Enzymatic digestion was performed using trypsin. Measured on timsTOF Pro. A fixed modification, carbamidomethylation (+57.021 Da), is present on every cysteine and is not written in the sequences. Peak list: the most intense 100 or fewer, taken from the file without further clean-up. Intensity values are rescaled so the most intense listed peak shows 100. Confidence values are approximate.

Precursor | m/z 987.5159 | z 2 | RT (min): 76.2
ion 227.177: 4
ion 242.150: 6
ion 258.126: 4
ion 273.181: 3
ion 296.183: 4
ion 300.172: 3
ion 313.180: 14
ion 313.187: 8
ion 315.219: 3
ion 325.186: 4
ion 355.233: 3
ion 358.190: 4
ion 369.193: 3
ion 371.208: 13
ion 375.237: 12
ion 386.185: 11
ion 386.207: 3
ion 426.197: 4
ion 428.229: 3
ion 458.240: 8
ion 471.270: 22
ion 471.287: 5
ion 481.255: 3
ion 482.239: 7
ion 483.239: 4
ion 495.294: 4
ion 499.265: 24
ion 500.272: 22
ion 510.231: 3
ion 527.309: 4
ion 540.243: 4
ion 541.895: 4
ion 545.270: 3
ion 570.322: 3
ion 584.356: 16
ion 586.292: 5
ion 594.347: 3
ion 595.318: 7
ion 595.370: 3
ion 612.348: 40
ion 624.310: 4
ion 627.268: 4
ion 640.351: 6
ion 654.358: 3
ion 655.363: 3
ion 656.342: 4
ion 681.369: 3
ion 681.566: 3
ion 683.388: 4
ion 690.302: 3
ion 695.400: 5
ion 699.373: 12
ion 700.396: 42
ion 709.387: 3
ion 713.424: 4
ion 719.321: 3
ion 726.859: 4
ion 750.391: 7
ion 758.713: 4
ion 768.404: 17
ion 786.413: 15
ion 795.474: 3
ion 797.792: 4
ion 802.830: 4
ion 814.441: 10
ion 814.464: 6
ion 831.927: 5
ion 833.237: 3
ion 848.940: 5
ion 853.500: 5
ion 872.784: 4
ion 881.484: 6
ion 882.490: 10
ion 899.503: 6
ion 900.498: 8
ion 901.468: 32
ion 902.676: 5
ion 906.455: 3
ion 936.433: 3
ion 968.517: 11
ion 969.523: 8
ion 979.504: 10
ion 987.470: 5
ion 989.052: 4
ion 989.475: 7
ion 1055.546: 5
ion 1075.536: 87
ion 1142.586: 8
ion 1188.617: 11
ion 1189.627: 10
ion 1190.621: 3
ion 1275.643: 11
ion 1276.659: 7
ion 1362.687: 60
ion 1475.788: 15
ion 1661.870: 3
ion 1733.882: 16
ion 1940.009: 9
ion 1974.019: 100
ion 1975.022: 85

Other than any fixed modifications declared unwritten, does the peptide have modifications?
No reportable modification.

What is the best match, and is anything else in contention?
IQAWISSISSSNPDLISR (confidence 99%)

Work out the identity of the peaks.
p = 1974.02; y10 = 1075.54; p isotope = 1975.02; y13 = 1362.69; y6 = 700.40; b5 = 612.35; y8 = 901.47; b4 = 499.27; a4 = 471.27; b7-H2O = 768.40; a5 = 584.36; b7 = 786.41; y14 = 1475.79; internal-AWI = 371.21; b6 = 699.37; y3 = 375.24; internal-QAW = 386.19; b9-H2O = 968.52; y12 = 1275.64; y11 = 1188.62; y7 = 814.44; y11 isotope = 1189.63; b9-H2O isotope = 969.52; b3 = 313.19; b11-H2O = 1142.59; internal-AWIS = 458.24; b5-NH3 = 595.32; b4-NH3 = 482.24; b2 = 242.15; b8-H2O = 881.48; b8 = 899.50; y11-NH3 2+ = 586.29; b10-H2O = 1055.55; y4-NH3 = 471.29; internal-LI = 227.18; b4-NH3 isotope = 483.24; y15 = 1661.87; b6-H2O = 681.37; y11 2nd isotope = 1190.62; b5-H2O = 594.35; b4-H2O = 481.26; internal-WI = 300.17

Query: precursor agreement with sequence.
Calculation gives m/z 987.5182, hence an error of -2.3 ppm.

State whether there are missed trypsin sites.
There are none.

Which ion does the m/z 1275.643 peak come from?
The peak at m/z 1275.643 is y12: the last 12 residues (SISSSNPDLISR), charge 1+.